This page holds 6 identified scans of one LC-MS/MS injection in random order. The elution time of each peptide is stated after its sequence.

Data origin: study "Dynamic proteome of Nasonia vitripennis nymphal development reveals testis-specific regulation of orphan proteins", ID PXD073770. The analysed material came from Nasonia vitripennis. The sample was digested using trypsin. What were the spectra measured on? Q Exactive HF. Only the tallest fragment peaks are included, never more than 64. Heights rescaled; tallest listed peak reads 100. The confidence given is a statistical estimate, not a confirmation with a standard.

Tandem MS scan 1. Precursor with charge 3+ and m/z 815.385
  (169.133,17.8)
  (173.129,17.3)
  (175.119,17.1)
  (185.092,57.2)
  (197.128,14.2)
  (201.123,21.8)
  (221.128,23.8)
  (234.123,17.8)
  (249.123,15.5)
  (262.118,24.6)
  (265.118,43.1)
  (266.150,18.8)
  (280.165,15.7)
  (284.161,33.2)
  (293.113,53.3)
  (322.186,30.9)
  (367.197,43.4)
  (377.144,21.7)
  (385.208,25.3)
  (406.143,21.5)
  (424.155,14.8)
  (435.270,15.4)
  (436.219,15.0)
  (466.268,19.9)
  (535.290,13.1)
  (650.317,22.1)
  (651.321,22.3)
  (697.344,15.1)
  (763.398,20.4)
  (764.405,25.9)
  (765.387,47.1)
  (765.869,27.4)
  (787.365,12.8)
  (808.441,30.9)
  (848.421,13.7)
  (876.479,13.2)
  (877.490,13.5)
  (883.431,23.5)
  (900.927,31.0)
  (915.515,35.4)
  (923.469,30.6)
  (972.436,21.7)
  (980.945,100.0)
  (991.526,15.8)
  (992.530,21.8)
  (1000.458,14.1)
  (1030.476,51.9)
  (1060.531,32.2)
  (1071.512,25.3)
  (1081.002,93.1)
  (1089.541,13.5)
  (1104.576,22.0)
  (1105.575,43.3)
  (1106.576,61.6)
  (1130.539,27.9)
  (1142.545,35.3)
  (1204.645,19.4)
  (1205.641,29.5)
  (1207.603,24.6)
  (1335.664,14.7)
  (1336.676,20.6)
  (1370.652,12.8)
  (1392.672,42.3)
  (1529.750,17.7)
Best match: SPVTVC[Carbamidomethyl]GDVHGQFHDLMELFR
Probability: 0.99
Assignments: 169.13 PV-CO internal | 173.13 VT-CO internal | 175.12 y1 | 185.09 b2 | 197.13 PV internal | 201.12 VT internal | 266.15 b3-H2O | 284.16 b3 | 322.19 y2 | 367.20 b4-H2O | 385.21 b4 | 435.27 y3 | 466.27 b5-H2O | 808.44 y6 | 900.93 y15 2+ | 923.47 y7 | 972.44 y16-NH3 2+ | 980.95 y16 2+ | 1030.48 y17 2+ | 1060.53 y8 | 1081.00 y18 2+ | 1130.54 y19 2+ | 1207.60 y9 | 1335.66 y10 | 1336.68 y10 iso1 | 1392.67 y11 | 1529.75 y12
Retention time: 80.6 min

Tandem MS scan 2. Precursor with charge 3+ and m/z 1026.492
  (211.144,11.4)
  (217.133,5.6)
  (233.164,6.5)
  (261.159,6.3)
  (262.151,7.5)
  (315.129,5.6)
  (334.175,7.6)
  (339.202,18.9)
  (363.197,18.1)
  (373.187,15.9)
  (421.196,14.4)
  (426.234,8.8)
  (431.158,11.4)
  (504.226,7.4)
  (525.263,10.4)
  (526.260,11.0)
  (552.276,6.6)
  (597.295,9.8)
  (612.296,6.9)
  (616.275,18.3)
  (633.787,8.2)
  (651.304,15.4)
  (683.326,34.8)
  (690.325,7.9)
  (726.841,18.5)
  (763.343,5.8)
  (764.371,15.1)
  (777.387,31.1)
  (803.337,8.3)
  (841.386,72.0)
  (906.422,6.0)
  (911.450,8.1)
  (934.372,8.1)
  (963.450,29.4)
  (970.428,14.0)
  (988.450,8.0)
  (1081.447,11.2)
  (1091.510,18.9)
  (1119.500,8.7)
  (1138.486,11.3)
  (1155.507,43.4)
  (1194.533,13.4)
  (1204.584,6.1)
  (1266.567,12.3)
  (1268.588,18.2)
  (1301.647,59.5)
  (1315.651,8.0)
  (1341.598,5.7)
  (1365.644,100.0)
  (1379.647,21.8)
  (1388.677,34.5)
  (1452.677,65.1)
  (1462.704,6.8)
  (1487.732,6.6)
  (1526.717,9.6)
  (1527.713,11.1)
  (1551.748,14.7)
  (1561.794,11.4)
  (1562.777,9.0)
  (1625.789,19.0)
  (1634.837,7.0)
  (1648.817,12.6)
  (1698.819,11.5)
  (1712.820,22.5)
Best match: GKPEGM[Oxidation]PFQMFIFVSPIQGEPM[Oxidation]AYTSR
Probability: 0.98
Assignments: 211.14 PI internal | 233.16 FI-CO internal | 261.16 FI internal | 262.15 y2 | 315.13 QGE internal | 334.18 FVS internal | 339.20 PIQ internal | 363.20 y3 | 373.19 PFQ internal | 421.20 y7 2+ | 426.23 SPIQ internal | 431.16 PEGM[Oxidation] internal | 504.23 PFQM internal | 525.26 PIQGE internal | 526.26 y4 | 552.28 b6-CH4SO | 597.30 y5 | 616.28 b6 | 633.79 b11 2+ | 683.33 y12 2+ | 690.33 b12 2+ | 726.84 y13 2+ | 777.39 y7-CH4SO | 841.39 y7 | 963.45 y9-CH4SO | 970.43 y8 | 988.45 b9 | 1091.51 y10-CH4SO | 1119.50 b10 | 1138.49 y10-NH3 | 1155.51 y10 | 1266.57 b11 | 1268.59 y11 | 1301.65 y12-CH4SO | 1315.65 b12-CH4SO | 1365.64 y12 | 1379.65 b12 | 1388.68 y13-CH4SO | 1452.68 y13 | 1526.72 b13 | 1527.71 b13 iso1 | 1551.75 y14 | 1561.79 b14-CH4SO | 1625.79 b14 | 1648.82 b15-CH4SO | 1698.82 y15 | 1712.82 b15
Retention time: 82.9 min

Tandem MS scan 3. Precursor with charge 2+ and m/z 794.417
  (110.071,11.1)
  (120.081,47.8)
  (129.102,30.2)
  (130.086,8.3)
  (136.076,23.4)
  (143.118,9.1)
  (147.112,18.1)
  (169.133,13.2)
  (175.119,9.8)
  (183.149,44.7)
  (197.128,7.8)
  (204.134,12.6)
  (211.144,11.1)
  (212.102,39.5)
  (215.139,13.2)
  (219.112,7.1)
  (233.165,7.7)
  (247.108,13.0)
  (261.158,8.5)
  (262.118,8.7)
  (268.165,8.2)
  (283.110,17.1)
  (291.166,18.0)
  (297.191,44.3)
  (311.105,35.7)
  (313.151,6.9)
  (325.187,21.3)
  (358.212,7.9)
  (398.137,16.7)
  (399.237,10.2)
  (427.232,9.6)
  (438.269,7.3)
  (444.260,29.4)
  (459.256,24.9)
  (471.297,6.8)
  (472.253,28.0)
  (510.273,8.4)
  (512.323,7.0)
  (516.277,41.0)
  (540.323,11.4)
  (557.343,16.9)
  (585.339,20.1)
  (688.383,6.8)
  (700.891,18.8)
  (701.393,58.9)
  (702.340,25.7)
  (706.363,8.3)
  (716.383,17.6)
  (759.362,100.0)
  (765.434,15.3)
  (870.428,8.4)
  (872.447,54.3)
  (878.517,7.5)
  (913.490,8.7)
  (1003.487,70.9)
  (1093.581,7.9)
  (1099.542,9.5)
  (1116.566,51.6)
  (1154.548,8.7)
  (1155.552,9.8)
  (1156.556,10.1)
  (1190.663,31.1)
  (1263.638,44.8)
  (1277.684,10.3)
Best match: GGPIFLMIGGEGPASGK
Probability: 0.99
Assignments: 120.08 imm F | 129.10 y1-H2O | 130.09 y1-NH3 | 147.11 y1 | 183.15 PI-CO internal | 204.13 y2 | 211.14 PI internal | 212.10 b3 | 233.17 IF-CO internal | 261.16 IF internal | 268.17 GPI internal | 291.17 y3 | 297.19 a4 | 313.15 GPAS internal | 325.19 b4 | 358.21 PIF internal | 444.26 a5 | 459.26 y5 | 471.30 PIFL internal | 472.25 b5 | 516.28 y6 | 557.34 a6 | 585.34 b6 | 688.38 a7 | 702.34 y8 | 716.38 b7 | 759.36 y9 | 872.45 y10 | 1003.49 y11 | 1099.54 y12-NH3 | 1116.57 y12 | 1263.64 y13
Retention time: 80.4 min

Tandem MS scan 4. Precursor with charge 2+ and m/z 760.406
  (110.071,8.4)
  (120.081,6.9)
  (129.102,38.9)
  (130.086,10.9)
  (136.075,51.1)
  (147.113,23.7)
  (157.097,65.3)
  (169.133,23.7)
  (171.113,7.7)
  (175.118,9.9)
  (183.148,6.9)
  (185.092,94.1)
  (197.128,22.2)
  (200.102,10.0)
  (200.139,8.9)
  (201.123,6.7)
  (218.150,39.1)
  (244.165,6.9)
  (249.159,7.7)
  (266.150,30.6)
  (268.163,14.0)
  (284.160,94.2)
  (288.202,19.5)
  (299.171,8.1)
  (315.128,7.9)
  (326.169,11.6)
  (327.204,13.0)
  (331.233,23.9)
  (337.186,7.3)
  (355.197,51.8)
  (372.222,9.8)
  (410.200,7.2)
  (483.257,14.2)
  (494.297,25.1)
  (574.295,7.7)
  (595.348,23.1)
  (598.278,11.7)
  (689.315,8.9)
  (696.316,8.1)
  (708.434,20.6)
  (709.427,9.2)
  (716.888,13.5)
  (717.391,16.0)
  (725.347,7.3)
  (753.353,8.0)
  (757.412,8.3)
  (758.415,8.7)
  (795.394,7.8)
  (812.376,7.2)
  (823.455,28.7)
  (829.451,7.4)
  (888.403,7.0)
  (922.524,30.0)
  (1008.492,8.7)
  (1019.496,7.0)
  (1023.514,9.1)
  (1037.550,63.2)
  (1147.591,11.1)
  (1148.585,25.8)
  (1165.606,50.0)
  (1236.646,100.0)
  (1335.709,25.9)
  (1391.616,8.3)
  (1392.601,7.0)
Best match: SPVAQDVDLTYIAK
Probability: 0.99
Assignments: 129.10 y1-H2O | 130.09 y1-NH3 | 136.08 imm Y | 147.11 y1 | 157.10 a2 | 169.13 PV-CO internal | 171.11 VA internal | 185.09 b2 | 197.13 PV internal | 200.10 AQ internal | 200.14 y2-H2O | 201.12 y2-NH3 | 218.15 y2 | 266.15 b3-H2O | 268.16 PVA internal | 284.16 b3 | 299.17 VAQ internal | 315.13 AQD internal | 327.20 a4 | 331.23 y3 | 337.19 b4-H2O | 355.20 b4 | 483.26 b5 | 494.30 y4 | 574.30 y10-H2O 2+ | 595.35 y5 | 598.28 b6 | 708.43 y6 | 716.89 y13 2+ | 717.39 y13 2+ iso1 | 812.38 b8 | 823.46 y7 | 922.52 y8 | 1008.49 b10-H2O | 1037.55 y9 | 1147.59 y10-H2O | 1148.59 y10-NH3 | 1165.61 y10 | 1236.65 y11 | 1335.71 y12
Retention time: 62.1 min

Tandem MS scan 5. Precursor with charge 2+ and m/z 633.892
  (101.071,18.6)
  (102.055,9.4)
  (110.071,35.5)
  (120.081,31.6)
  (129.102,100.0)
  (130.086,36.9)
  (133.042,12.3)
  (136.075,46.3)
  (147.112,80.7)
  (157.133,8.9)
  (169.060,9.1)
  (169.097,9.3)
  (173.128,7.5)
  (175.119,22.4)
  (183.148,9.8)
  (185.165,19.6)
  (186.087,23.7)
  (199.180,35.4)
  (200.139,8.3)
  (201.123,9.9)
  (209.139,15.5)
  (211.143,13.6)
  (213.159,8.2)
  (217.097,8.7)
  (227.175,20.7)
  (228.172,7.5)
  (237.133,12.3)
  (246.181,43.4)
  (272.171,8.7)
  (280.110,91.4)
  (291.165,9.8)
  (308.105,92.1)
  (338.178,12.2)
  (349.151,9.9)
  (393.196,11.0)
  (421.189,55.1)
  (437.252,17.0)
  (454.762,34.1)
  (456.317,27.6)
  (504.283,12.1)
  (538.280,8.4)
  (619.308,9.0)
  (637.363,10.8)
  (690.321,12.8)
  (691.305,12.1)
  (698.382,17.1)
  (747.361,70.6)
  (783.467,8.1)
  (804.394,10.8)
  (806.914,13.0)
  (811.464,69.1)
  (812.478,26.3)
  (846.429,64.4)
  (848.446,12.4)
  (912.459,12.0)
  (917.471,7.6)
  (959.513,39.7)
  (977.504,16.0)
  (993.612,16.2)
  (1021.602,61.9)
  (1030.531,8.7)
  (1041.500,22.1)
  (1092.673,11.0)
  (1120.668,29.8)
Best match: LAREEVLPLVK
Probability: 0.99
Assignments: 102.06 imm E | 129.10 y1-H2O | 130.09 y1-NH3 | 147.11 y1 | 157.13 a2 | 228.17 y2-H2O | 246.18 y2 | 454.76 b8 2+ | 456.32 y4 | 698.38 b6 | 783.47 a7 | 811.46 b7 | 993.61 a9 | 1021.60 b9 | 1092.67 a10 | 1120.67 b10
Probable second peptide in the scan: C[Carbamidomethyl]FIVGADNVGSK/2 at m/z 633.81, with 291.17 y3 | 308.11 b2 | 421.19 b3 | 747.36 y8 | 846.43 y9 | 959.51 y10
Retention time: 47.8 min

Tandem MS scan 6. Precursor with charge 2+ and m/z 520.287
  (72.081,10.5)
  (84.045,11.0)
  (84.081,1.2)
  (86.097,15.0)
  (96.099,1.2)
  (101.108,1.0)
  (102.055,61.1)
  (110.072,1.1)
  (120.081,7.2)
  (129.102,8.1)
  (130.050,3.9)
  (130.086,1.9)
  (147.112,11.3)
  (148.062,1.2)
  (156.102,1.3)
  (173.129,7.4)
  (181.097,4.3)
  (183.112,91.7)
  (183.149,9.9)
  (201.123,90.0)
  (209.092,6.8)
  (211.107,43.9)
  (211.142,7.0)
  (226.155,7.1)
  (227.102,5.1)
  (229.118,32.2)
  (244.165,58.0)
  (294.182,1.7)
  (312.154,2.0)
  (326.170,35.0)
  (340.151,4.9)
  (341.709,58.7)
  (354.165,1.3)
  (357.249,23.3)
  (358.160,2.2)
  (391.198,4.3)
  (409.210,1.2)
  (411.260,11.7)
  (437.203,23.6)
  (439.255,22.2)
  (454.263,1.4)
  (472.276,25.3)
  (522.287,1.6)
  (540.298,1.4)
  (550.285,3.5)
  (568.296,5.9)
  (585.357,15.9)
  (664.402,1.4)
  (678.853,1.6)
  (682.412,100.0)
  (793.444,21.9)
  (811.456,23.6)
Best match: EVEPLDLPK
Probability: 0.99
Assignments: 72.08 imm V | 84.05 imm E-H2O | 84.08 imm K-NH3 | 86.10 imm L/I | 101.11 imm K | 102.06 a1 | 129.10 y1-H2O | 130.09 y1-NH3 | 147.11 y1 | 183.15 PL-CO internal | 201.12 a2 | 209.09 EP-H2O internal | 211.11 b2-H2O | 211.14 PL internal | 226.16 y2-H2O | 227.10 EP internal | 229.12 b2 | 244.17 y2 | 326.17 VEP internal | 340.15 b3-H2O | 341.71 y6 2+ | 357.25 y3 | 358.16 b3 | 437.20 b4-H2O | 439.26 VEPL internal | 454.26 y4-H2O | 472.28 y4 | 540.30 a5 | 550.29 b5-H2O | 568.30 b5 | 585.36 y5 | 664.40 y6-H2O | 682.41 y6 | 793.44 y7-H2O | 811.46 y7
Retention time: 52.5 min